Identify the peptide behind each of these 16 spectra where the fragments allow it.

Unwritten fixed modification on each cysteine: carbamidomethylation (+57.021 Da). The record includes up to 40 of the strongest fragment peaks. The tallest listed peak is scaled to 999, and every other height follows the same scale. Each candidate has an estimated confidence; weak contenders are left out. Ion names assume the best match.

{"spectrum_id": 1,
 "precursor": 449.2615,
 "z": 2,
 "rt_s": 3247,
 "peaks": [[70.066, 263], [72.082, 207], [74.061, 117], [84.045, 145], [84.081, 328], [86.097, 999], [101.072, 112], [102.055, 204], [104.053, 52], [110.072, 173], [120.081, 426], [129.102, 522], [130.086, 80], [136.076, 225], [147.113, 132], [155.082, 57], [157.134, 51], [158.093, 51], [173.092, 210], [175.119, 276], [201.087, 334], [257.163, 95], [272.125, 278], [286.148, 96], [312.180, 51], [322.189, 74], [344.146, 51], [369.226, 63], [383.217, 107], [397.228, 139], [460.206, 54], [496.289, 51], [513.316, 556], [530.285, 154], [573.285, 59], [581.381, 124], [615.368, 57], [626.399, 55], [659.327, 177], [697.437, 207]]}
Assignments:
175.12	y(1)
513.32	y(4)
257.16	y(4)^2+
626.40	y(5)
697.44	y(6)
201.09	b(2)
272.13	b(3)
158.09	y(1)-NH3
496.29	y(4)-NH3
173.09	a(2)
70.07	imm(P)
84.05	imm(E-H2O)
86.10	imm(L/I)
101.07	imm(Q)
102.06	imm(E)
Peptide call: AEALPLQR, leaning, 75%

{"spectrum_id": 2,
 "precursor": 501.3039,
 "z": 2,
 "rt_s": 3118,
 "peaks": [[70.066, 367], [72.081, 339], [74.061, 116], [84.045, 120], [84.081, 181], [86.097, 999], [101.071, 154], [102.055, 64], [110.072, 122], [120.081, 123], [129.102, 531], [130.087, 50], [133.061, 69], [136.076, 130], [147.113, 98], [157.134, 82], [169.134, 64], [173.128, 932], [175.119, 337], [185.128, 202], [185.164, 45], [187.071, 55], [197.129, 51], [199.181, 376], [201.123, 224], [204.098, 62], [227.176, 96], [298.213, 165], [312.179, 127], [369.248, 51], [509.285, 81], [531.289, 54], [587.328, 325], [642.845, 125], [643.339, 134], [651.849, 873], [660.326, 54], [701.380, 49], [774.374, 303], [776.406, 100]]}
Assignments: nothing assigned
Peptide call: none found

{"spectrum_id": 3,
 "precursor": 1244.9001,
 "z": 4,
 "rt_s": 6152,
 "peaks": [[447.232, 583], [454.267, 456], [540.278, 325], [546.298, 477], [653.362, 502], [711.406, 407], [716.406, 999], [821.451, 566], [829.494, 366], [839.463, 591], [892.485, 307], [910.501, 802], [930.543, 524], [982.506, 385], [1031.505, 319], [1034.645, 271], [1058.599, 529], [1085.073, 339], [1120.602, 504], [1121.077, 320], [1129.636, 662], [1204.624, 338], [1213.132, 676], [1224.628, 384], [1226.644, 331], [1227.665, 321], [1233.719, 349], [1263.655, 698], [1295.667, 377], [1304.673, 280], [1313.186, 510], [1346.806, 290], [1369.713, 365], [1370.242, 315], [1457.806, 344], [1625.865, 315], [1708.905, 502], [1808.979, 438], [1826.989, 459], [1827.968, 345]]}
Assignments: nothing assigned
Peptide call: no peptide assigned

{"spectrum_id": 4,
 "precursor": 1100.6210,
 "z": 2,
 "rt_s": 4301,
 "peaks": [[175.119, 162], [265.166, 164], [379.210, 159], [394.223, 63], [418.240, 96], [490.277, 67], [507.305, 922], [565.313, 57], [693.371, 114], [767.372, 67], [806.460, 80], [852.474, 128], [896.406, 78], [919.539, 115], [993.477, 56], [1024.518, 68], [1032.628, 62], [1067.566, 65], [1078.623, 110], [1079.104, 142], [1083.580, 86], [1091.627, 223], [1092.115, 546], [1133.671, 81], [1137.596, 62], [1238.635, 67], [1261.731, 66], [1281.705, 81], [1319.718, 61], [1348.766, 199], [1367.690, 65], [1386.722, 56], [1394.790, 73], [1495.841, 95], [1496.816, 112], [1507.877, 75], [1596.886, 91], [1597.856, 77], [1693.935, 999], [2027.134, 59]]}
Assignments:
175.12	y(1)
1281.71	y(11)
1394.79	y(12)
919.54	b(9)
1032.63	b(10)
1091.63	parent-H2O^2+
1092.12	parent-NH3^2+
Peptide call: LPAELGPQLLHKIIDGICGR, tentative, 45%

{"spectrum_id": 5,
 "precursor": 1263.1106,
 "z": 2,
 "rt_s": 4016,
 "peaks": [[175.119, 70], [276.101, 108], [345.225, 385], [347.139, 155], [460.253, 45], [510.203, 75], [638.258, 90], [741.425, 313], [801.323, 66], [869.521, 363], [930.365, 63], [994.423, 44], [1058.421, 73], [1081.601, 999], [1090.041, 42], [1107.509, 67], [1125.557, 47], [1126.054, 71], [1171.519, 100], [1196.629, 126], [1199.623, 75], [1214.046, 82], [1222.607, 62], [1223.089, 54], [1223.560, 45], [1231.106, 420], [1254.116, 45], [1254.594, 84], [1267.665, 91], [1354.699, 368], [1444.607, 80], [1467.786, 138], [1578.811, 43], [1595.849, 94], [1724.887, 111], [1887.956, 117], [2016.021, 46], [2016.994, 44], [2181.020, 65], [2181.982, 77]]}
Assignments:
175.12	y(1)
345.23	y(3)
460.25	y(4)
741.43	y(7)
869.52	y(8)
1081.60	y(10)
1196.63	y(11)
1267.67	y(12)
1354.70	y(13)
1467.79	y(14)
1595.85	y(15)
1724.89	y(16)
1887.96	y(17)
2016.02	y(18)
1090.04	y(19)^2+
1125.56	y(20)^2+
276.10	b(2)
347.14	b(3)
510.20	b(4)
638.26	b(5)
801.32	b(6)
930.37	b(7)
1058.42	b(8)
1171.52	b(9)
1444.61	b(12)
1578.81	y(15)-NH3
994.42	b(8)-CH4SO
1107.51	b(9)-CH4SO
1231.11	parent-CH4SO^2+
1254.59	parent-NH3^2+
1126.05	y(20)^2+ isotope
Peptide call: M(+15.99)QAYQYEQISADPDKPLADGIR, confident, 99%
Modified residues: oxidation on M1 | Molecular formula: C109H169N29O38S

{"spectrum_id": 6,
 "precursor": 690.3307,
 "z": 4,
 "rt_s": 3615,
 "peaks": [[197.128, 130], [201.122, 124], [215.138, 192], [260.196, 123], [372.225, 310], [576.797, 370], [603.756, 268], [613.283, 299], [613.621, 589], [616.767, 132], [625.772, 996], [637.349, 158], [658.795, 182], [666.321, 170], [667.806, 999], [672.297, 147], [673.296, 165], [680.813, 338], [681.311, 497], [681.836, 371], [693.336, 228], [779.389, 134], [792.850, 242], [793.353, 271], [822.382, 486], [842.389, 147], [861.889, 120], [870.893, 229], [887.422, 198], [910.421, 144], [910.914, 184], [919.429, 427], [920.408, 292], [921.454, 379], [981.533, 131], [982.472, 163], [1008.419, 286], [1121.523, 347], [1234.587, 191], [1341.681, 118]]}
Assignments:
372.23	y(3)
792.85	y(14)^2+
842.39	y(15)^2+
870.89	y(16)^2+
919.43	y(17)^2+
613.28	y(17)^3+
693.34	b(6)
822.38	b(7)
921.45	b(8)
861.89	y(16)-H2O^2+
910.42	y(17)-H2O^2+
910.91	y(17)-NH3^2+
666.32	b(13)-NH3^2+
613.62	y(17)^3+ isotope
793.35	y(14)^2+ isotope
Peptide call: KQTMGFEVPGVSSEENGHSFHTPQK, fairly confident, 90%
Modified residues: none | Molecular formula: C119H180N34O40S

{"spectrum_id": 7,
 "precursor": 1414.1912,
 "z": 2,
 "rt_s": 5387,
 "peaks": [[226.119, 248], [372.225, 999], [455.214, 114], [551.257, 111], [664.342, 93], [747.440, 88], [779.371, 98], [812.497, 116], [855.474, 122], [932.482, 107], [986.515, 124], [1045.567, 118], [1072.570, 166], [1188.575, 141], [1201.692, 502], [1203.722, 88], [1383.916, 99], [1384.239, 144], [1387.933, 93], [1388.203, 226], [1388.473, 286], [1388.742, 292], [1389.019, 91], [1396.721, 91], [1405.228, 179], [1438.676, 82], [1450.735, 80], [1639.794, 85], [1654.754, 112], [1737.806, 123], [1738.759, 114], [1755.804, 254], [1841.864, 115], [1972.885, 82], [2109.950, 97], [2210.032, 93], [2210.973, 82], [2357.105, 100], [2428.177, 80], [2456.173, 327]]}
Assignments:
372.23	y(3)
1072.57	y(9)
1639.79	y(14)
1841.86	y(16)
1972.89	y(17)
2109.95	y(18)
855.47	b(8)
986.52	b(9)
1188.58	b(11)
1438.68	b(13)
1654.75	b(15)
1755.80	b(16)
2210.03	b(20)
2357.11	b(21)
2456.17	b(22)
1737.81	b(16)-H2O
226.12	int PQ
455.21	int PLED
Peptide call: IGTVSIFHMSDSYSETPLEDFVPQK, fairly confident, 90%
Modified residues: none | Molecular formula: C127H191N29O42S

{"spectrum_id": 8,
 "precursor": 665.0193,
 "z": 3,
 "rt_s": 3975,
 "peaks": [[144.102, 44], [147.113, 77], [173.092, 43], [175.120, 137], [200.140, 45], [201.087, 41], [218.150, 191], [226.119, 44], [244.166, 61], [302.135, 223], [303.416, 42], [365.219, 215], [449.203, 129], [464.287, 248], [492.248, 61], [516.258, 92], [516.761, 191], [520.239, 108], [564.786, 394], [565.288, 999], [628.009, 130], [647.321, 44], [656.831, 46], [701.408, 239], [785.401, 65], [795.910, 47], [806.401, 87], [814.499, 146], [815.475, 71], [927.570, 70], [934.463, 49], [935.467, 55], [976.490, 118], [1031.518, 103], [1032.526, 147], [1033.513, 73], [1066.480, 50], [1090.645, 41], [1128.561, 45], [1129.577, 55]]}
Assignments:
175.12	y(1)
701.41	y(6)
814.50	y(7)
927.57	y(8)
464.29	y(8)^2+
1090.65	y(9)
449.20	b(4)
1066.48	b(9)
Peptide call: STLM(+15.99)GHM(+15.99)LYLLGNINKR, fairly confident, 90%
Modified residues: oxidation on M4 and oxidation on M7 | Molecular formula: C86H145N25O25S2

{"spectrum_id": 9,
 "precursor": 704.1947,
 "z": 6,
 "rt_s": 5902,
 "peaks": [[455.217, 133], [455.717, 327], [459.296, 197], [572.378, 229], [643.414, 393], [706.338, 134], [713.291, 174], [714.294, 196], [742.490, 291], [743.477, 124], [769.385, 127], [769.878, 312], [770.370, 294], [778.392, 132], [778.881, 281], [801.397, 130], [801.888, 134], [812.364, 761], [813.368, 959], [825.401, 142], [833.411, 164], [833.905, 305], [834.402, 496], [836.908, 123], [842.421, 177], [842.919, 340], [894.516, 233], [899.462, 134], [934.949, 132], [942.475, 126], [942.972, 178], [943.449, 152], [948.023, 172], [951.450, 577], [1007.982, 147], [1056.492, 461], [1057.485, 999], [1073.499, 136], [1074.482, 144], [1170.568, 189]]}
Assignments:
459.30	y(5)
572.38	y(6)
643.41	y(7)
742.49	y(8)
801.40	b(14)^2+
836.91	b(15)^2+
951.45	b(17)^2+
1007.98	b(18)^2+
942.48	b(9)-H2O
Peptide call: AIQAYGMKPHDIFEANDLFENGNMTQVQTTLVALAGLAK, tentative, 60%

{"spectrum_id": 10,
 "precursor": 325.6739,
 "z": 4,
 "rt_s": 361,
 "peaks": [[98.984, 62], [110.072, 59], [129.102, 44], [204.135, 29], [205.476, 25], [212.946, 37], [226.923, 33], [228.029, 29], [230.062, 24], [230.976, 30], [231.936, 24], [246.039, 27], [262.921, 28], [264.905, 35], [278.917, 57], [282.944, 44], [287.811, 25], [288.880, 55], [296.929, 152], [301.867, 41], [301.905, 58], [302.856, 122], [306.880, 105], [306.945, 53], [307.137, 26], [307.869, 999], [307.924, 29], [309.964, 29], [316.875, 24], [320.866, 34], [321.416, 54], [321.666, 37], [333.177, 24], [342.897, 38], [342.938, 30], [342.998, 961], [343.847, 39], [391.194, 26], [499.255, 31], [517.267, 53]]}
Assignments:
204.14	y(2)
333.18	y(3)
517.27	y(5)
499.26	y(9)^2+
391.19	y(11)^3+
129.10	y(1)-H2O
321.42	parent-NH3^4+
110.07	imm(H)
321.67	parent-NH3^4+ isotope
Peptide call: KSSTHNKPSEGK, fairly confident, 90%
Modified residues: none | Molecular formula: C53H90N18O20

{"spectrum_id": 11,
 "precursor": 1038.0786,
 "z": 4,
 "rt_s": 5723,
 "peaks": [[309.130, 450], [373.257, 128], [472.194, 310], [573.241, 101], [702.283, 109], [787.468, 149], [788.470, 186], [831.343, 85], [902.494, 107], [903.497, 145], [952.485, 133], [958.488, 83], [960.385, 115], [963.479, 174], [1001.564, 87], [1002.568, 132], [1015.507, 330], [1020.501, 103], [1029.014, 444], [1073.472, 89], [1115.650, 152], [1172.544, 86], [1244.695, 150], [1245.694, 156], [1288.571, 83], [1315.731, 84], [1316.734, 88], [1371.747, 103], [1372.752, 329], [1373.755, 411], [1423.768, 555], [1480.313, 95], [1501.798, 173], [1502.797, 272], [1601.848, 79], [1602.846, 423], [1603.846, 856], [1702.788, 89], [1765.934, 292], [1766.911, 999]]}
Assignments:
1015.51	y(8)
1423.77	y(26)^2+
1480.31	y(27)^2+
1315.73	y(24)-H2O^2+
Peptide call: IQANLAINPAALLPTAASQISEVKPVLPELAFPSSEHRR, tentative, 60%

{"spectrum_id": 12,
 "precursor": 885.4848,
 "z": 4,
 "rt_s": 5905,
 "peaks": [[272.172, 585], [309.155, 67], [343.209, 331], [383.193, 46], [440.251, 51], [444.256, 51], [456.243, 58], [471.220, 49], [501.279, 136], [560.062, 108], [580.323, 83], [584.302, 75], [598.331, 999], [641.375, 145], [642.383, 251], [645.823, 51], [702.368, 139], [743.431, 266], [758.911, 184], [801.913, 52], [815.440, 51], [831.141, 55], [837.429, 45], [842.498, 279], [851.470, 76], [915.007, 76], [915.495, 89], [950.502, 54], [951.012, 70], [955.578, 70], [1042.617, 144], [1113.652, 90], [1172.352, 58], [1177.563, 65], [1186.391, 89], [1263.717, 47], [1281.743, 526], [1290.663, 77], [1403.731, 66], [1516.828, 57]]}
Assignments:
642.38	y(6)
743.43	y(7)
842.50	y(8)
955.58	y(9)
1042.62	y(10)
1113.65	y(11)
1281.74	y(13)
641.38	y(13)^2+
1403.73	b(14)
702.37	b(14)^2+
1516.83	b(15)
758.91	b(15)^2+
915.01	b(19)^2+
383.19	int PADV
440.25	int PAASL
Peptide call: LLLADENGHVGGLNLLAAGAMAGVPAASLVTPADVIK, fairly confident, 90%
Modified residues: none | Molecular formula: C157H264N42O48S

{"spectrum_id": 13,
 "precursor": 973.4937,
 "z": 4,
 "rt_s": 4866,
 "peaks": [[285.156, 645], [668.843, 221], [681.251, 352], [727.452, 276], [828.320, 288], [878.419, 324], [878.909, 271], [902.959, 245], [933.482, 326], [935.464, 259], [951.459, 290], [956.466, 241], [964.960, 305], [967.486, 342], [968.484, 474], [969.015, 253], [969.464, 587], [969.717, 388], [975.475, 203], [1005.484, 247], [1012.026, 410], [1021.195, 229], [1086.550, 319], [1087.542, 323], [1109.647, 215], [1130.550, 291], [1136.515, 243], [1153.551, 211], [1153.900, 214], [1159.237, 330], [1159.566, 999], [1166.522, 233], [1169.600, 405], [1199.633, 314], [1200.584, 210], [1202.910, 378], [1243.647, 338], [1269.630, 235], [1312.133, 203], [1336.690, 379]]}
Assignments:
727.45	y(6)
1086.55	y(9)
1199.63	y(10)
1336.69	y(11)
668.84	y(11)^2+
1012.03	y(19)^2+
1169.60	y(22)^2+
1159.24	y(32)^3+
1202.91	y(33)^3+
285.16	b(3)
1269.63	b(12)
878.42	b(16)^2+
969.46	b(18)-H2O^2+
1005.48	b(19)-NH3^2+
1159.57	y(32)^3+ isotope
Peptide call: ANVMSSQLHSLTHFSDISALTGGTVHLDEDQNPIKK, fairly confident, 90%
Modified residues: none | Molecular formula: C167H268N48O57S

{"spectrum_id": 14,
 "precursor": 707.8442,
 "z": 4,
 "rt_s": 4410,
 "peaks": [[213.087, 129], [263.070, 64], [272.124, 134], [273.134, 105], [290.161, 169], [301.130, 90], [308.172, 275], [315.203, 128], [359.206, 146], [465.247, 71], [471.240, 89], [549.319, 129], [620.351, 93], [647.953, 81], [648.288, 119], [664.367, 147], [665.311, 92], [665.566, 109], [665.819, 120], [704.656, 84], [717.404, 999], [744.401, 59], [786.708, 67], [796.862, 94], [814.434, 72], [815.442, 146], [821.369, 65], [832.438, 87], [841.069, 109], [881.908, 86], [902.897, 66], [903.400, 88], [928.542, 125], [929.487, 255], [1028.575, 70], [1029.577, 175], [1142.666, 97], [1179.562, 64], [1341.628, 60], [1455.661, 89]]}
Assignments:
549.32	y(5)
620.35	y(6)
717.40	y(7)
359.21	y(7)^2+
832.44	y(8)
929.49	y(9)
465.25	y(9)^2+
1179.56	y(20)^2+
786.71	y(20)^3+
841.07	y(21)^3+
308.17	b(3)
471.24	b(4)
881.91	b(14)^2+
704.66	b(17)^3+
814.43	y(8)-H2O
290.16	b(3)-H2O
213.09	int PD
273.13	int HY-CO
301.13	int HY
Peptide call: GIHYWELTVDRYDNHPDPAFGVAR, fairly confident, 90%
Modified residues: none | Molecular formula: C129H182N36O37

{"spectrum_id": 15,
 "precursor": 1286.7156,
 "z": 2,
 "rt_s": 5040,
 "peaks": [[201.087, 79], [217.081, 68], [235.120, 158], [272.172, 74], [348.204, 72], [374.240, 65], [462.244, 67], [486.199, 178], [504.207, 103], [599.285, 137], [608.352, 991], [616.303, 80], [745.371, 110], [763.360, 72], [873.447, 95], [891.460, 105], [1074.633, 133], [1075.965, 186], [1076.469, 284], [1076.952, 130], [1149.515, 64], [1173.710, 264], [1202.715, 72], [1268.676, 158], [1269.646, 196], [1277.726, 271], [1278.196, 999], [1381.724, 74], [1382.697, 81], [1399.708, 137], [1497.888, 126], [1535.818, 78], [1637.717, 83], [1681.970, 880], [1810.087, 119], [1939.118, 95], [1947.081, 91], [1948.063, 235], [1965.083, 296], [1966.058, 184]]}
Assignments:
374.24	y(3)
608.35	y(5)
1173.71	y(10)
1497.89	y(13)
1681.97	y(15)
1810.09	y(16)
1939.12	y(17)
763.36	b(7)
891.46	b(8)
1399.71	b(13)
1965.08	b(18)
504.21	b(5)-NH3
616.30	b(6)-H2O
873.45	b(8)-H2O
1381.72	b(13)-H2O
1382.70	b(13)-NH3
1947.08	b(18)-H2O
1948.06	b(18)-NH3
1277.73	parent-H2O^2+
1278.20	parent-NH3^2+
235.12	int PH
348.20	int IPH
462.24	int PHIN
Peptide call: QGSFTIEKPSPNIPIELIPHINK, fairly confident, 90%
Modified residues: none | Molecular formula: C118H190N30O34

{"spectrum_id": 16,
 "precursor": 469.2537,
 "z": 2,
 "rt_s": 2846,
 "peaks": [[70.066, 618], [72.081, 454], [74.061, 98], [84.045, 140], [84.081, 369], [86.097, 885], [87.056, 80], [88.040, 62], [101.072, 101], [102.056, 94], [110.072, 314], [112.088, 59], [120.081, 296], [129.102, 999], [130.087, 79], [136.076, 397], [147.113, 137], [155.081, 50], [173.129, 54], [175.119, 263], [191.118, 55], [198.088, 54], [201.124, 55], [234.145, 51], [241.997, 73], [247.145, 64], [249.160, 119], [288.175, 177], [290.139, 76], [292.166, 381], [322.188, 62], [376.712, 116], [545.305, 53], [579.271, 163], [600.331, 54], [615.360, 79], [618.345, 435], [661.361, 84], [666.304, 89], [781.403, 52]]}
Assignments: nothing assigned
Peptide call: no peptide assigned

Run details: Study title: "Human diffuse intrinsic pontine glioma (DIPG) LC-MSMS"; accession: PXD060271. The sample was prepared from Homo sapiens. Recorded for this sample: material: cells; extract: anti-Flag immunoprecipitation. Cleavage enzyme: trypsin. The mass spectrometer used was Q Exactive HF, with HCD as the fragmentation method.